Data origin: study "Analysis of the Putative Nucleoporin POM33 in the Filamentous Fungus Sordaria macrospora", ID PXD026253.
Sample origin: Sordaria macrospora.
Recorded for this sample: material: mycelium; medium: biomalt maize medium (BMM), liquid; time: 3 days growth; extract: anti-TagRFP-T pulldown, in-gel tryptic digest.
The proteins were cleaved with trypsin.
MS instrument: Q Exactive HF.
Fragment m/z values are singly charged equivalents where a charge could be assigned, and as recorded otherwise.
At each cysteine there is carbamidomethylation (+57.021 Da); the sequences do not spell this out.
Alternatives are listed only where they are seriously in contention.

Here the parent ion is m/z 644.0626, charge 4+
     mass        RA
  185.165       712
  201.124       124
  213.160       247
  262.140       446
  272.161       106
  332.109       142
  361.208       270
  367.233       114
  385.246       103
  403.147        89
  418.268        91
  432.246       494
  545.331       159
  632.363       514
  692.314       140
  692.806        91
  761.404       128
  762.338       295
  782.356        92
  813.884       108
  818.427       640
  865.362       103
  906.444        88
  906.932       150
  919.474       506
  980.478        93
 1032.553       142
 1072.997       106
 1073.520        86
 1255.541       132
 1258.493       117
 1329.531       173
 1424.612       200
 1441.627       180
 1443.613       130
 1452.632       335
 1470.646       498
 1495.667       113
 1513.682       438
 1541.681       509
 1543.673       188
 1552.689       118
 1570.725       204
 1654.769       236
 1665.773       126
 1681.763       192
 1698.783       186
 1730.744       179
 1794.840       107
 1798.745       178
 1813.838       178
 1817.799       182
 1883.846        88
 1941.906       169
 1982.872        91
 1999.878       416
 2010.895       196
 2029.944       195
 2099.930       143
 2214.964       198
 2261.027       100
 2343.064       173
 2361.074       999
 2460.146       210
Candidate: IVTDDAFLQVDQSALTGESLAVDK plus a calcium ion in place of two protons (+37.947 Da), site not determined, probability 90%
Protein match: Plasma membrane ATPase (SMACR_02399, A0A8S8ZI81)
Observed mass: 2572.221 Da
Matched peaks:
262.140  y_2
361.208  y_3
432.246  y_4
545.331  y_5
632.363  y_6
761.404  y_7
818.427  y_8
919.474  y_9
1032.553  y_10
1570.725  y_15
1698.783  y_16
906.444  y_17++
1072.997  y_20++
2361.074  y_22
2460.146  y_23
213.160  b_2
1255.541  b_11
1470.646  b_13
1541.681  b_14
1654.769  b_15
1681.763  y_16-NH3
2343.064  y_22-H2O
1452.632  b_13-H2O
1794.840  b_17-H2O
2010.895  b_19-H2O
185.165  a_2
1513.682  a_14
201.124  int(VT)
272.161  int(SAL)
332.109  int(TDD)
403.147  int(TDDA)